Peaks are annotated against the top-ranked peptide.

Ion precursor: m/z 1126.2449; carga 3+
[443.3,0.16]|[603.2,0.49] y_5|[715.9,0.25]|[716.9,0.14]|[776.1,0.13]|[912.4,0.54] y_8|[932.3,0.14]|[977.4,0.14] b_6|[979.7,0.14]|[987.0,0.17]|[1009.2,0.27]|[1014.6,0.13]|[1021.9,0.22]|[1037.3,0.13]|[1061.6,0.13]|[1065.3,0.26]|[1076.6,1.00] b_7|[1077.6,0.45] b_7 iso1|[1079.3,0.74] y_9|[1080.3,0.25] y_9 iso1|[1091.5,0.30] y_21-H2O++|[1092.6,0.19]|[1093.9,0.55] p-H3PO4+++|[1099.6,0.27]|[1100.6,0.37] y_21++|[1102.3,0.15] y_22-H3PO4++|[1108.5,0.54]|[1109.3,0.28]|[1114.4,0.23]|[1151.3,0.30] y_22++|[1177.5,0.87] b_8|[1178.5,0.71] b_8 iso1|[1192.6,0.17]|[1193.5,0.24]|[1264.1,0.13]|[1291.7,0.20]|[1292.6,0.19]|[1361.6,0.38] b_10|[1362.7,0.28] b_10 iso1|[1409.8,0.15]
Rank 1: [TMT6plex]-LLDEYNVTPSPPGTVLTSALS[Phospho]PVIC[Carbamidomethyl]GPNR (85%); or something else (15%)
Modifications: a TMT 6/10/11-plex tag on the N-terminus, phosphorylation on S21 and carbamidomethylation on C25
Formula: C143[13C]4H240N36[15N]O49PS
Monoisotopic mass: 3375.6988 Da
Share of listed intensity explained: 61%
Source protein: Neurogenic locus notch homolog protein 2 (NOTCH2, Q04721)
Location: 2061-2089
Protein's organism: Homo sapiens

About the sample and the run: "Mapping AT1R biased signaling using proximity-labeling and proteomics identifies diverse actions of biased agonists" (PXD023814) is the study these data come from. The sample was obtained from Homo sapiens. Experimental condition: material: cells (streptavidin-enriched proximity-labeled proteins); genotype: doxycycline-inducible AT1R-APEX overexpression; extract: biotin-streptavidin enrichment; method: TMT multiplexed labeling, Orbitrap. The protease used was trypsin. The method of fragmentation was CID. Fragment masses are of low resolution, good to about 0.5 m/z.